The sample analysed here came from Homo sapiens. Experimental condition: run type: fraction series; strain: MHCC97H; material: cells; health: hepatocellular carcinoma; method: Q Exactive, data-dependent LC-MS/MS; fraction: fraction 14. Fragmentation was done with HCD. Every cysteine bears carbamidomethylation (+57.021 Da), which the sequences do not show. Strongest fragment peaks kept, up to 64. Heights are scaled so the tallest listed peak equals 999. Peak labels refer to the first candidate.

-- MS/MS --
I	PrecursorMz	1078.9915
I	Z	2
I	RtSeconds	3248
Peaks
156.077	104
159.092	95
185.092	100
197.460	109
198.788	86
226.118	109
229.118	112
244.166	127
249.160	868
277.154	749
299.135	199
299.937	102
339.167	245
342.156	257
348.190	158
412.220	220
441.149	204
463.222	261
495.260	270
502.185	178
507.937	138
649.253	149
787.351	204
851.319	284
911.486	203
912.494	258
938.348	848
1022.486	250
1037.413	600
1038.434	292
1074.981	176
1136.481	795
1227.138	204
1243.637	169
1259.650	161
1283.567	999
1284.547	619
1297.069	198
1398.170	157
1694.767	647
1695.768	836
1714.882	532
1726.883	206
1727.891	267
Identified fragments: 342.16 = y2 +HW; 502.19 = y3 +C; 649.25 = y4 +F; 851.32 = y6 +SD; 938.35 = y7 +S; 1037.41 = y8 +V; 1136.48 = y9 +V; 1283.57 = y10 +F; 1694.77 = y14; 277.15 = b2 +YL; 348.19 = b3 +A; 463.22 = b4 +D; 249.16 = a2; 185.09 = int PS; 299.14 = int PSN; 412.22 = int PSNL; 159.09 = imm W; 1695.77 = y14 iso1
Ranked matches: {"YLADPSNLFVVSSDFCHW": "confident"}
Calculated mass: 2155.9673 Da
Matched intensity: 60%
Organism: Homo sapiens